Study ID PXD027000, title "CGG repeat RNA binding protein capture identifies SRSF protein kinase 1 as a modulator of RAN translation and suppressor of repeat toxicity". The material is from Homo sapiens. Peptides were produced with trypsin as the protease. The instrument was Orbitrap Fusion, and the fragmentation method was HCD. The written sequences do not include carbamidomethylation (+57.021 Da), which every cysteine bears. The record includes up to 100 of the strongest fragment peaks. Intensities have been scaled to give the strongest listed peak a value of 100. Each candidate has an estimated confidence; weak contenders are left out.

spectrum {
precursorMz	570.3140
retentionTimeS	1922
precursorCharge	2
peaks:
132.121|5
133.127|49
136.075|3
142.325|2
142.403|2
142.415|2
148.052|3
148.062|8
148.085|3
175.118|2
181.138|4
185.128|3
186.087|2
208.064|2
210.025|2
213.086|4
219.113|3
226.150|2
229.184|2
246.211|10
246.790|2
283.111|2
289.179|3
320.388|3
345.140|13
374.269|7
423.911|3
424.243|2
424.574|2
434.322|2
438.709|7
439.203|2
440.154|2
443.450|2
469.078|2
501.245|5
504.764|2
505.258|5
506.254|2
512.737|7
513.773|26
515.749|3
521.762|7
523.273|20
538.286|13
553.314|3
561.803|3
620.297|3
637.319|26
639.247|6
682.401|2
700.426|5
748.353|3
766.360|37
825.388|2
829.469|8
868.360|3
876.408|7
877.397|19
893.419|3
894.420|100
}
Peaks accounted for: 181.138 (y1) | 523.273 (y4) | 637.319 (y5) | 766.360 (y6) | 894.420 (y7) | 513.773 (y8^2+) | 246.211 (b2) | 374.269 (b3) | 620.297 (y5-NH3) | 748.353 (y6-H2O) | 876.408 (y7-H2O) | 877.397 (y7-NH3) | 438.709 (y7-H2O^2+) | 439.203 (y7-NH3^2+) | 504.764 (y8-H2O^2+) | 505.258 (y8-NH3^2+) | 229.184 (b2-NH3) | 561.803 (precursor-NH3^2+)
Call: LK(+4.03)QENPNMR(+6.02) [99%]
Theoretical neutral mass: 1138.6162 Da
Explained intensity: 58%
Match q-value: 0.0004
From protein: Coiled-coil domain-containing protein 124 (CCDC124, Q96CT7)
Organism: Homo sapiens
Precursor neutral mass: 1138.613 Da
Order not shown by the fragments: P6-M8